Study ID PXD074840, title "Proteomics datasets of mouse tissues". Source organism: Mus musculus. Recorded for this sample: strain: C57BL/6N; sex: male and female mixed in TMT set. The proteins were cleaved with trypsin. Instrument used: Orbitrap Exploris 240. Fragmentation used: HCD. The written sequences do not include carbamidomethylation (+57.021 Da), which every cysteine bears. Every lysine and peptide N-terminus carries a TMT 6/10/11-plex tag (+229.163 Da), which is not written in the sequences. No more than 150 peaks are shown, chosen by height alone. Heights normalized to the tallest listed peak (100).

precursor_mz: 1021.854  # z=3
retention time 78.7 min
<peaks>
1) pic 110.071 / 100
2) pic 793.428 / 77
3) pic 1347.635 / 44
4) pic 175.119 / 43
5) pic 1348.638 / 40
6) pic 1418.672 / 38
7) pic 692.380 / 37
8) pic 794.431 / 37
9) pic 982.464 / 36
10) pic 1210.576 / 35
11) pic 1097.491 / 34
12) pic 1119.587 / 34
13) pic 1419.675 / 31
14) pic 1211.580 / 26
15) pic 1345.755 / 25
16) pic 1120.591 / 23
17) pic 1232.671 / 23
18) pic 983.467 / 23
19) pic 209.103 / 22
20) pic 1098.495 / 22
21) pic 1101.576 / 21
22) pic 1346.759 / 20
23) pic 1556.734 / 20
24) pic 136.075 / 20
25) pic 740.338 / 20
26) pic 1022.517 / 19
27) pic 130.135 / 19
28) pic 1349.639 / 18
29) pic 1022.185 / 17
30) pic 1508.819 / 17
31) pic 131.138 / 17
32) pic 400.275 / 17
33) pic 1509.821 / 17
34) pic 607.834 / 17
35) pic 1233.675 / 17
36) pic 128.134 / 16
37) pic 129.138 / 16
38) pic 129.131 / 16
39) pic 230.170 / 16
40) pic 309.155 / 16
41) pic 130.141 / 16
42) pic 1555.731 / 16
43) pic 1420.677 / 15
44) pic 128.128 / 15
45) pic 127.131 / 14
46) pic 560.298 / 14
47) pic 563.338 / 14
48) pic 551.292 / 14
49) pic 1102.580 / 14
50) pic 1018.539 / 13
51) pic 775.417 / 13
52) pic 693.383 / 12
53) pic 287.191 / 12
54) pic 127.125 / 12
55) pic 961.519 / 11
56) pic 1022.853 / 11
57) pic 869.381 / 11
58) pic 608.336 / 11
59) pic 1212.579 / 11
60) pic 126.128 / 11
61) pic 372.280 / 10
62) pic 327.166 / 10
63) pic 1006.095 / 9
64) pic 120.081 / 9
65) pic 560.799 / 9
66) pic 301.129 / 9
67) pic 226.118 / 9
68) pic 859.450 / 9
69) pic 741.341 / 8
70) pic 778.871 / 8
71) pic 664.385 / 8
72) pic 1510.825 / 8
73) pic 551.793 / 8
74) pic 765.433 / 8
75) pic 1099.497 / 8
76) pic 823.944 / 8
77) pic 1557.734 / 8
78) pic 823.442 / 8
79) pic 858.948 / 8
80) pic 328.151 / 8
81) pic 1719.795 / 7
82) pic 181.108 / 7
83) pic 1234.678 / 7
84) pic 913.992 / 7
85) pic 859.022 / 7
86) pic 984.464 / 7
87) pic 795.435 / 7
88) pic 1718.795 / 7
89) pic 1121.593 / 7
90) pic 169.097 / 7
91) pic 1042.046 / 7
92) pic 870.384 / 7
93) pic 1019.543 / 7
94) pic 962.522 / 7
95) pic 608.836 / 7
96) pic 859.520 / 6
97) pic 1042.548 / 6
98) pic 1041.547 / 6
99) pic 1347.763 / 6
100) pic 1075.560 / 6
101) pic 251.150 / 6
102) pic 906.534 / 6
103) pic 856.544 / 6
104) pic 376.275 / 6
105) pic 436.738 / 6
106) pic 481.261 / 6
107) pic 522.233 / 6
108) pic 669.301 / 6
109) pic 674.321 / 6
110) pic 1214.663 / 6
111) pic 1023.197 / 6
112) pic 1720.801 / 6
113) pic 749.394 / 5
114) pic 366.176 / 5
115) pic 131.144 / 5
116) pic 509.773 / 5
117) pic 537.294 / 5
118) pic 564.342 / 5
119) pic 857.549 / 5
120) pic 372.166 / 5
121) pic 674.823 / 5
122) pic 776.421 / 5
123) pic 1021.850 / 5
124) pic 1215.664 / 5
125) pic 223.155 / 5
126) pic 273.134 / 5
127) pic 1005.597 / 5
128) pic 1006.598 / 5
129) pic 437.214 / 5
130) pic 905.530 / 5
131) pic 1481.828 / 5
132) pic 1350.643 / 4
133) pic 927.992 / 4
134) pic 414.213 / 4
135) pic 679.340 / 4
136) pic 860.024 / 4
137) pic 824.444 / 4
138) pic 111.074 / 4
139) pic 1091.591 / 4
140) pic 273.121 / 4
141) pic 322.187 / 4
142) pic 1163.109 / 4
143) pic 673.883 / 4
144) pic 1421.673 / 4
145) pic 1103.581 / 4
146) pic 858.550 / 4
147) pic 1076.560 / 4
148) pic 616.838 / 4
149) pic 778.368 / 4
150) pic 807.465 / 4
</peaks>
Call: GIYETPAGTILYHAHLDIEAFTMDR
Probability correct: 99%
Molecular formula: C136[13C]4H212N33[15N]O41S
Calculated mass: 3062.5374 Da
Explained intensity: 86%
Bonds covered: 21 of 24
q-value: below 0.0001
Protein: Argininosuccinate synthase (Ass1, P16460)
Residues: 280-304
Precursor neutral mass: 3062.540 Da
Explained peaks:
* 110.07 = imm. H
* 111.07 = imm. H M+1
* 120.08 = imm. F
* 126.13 = reporter
* 127.13 = reporter
* 127.13 = reporter
* 128.13 = reporter
* 128.13 = reporter
* 129.13 = reporter
* 129.14 = reporter
* 130.14 = reporter
* 130.14 = reporter
* 131.14 = reporter
* 131.14 = reporter
* 136.08 = imm. Y
* 169.10 = internal-PA
* 175.12 = y1+
* 181.11 = internal-HA-CO
* 209.10 = internal-HA
* 223.16 = internal-HL-CO
* 226.12 = internal-PAG
* 230.17 = intact tag
* 251.15 = internal-HL
* 273.12 = y2-NH3+
* 273.13 = internal-YH-CO
* 287.19 = b1+
* 301.13 = internal-YH
* 322.19 = internal-AHL
* 327.17 = internal-TPAG
* 328.15 = internal-ETP
* 366.18 = internal-HLD
* 372.17 = internal-YHA
* 372.28 = a2+
* 400.28 = b2+
* 414.21 = internal-LYH
* 437.21 = internal-AHLD
* 522.23 = y4+
* 563.34 = b3+
* 564.34 = b3+ M+1
* 664.39 = a4+
* 669.30 = y5+
* 674.32 = y11++
* 674.82 = y11++ M+1
* 692.38 = b4+
* 693.38 = b4+ M+1
* 740.34 = y6+
* 741.34 = y6+ M+1
* 765.43 = a5+
* 775.42 = b5-H2O+
* 776.42 = b5-H2O+ M+1
* 778.37 = y13++
* 793.43 = b5+
* 794.43 = b5+ M+1
* 795.44 = b5+ M+2
* 823.44 = b13++
* 823.94 = b13++ M+1
* 824.44 = b13++ M+2
* 869.38 = y7+
* 870.38 = y7+ M+1
* 961.52 = b7+
* 962.52 = b7+ M+1
* 982.46 = y8+
* 983.47 = y8+ M+1
* 984.46 = y8+ M+2
* 1018.54 = b8+
* 1019.54 = b8+ M+1
* 1021.85 = parent+++
* 1022.19 = parent+++ M+1
* 1022.52 = parent+++ M+2
* 1022.85 = parent+++ M+3
* 1041.55 = b17++
* 1042.05 = b17++ M+1
* 1042.55 = b17++ M+2
* 1091.59 = a9+
* 1097.49 = y9+
* 1098.50 = y9+ M+1
* 1099.50 = y9+ M+2
* 1101.58 = b9-H2O+
* 1102.58 = b9-H2O+ M+1
* 1103.58 = b9-H2O+ M+2
* 1119.59 = b9+
* 1120.59 = b9+ M+1
* 1121.59 = b9+ M+2
* 1210.58 = y10+
* 1211.58 = y10+ M+1
* 1212.58 = y10+ M+2
* 1214.66 = b10-H2O+
* 1215.66 = b10-H2O+ M+1
* 1232.67 = b10+
* 1233.68 = b10+ M+1
* 1234.68 = b10+ M+2
* 1345.76 = b11+
* 1346.76 = b11+ M+1
* 1347.64 = y11+
* 1347.76 = b11+ M+2
* 1348.64 = y11+ M+1
* 1349.64 = y11+ M+2
* 1350.64 = y11+ M+3
* 1418.67 = y12+
* 1419.68 = y12+ M+1
* 1420.68 = y12+ M+2
* 1421.67 = y12+ M+3
* 1508.82 = b12+
* 1509.82 = b12+ M+1
* 1510.83 = b12+ M+2
* 1555.73 = y13+
* 1556.73 = y13+ M+1
* 1557.73 = y13+ M+2
* 1718.80 = y14+
* 1719.80 = y14+ M+1
* 1720.80 = y14+ M+2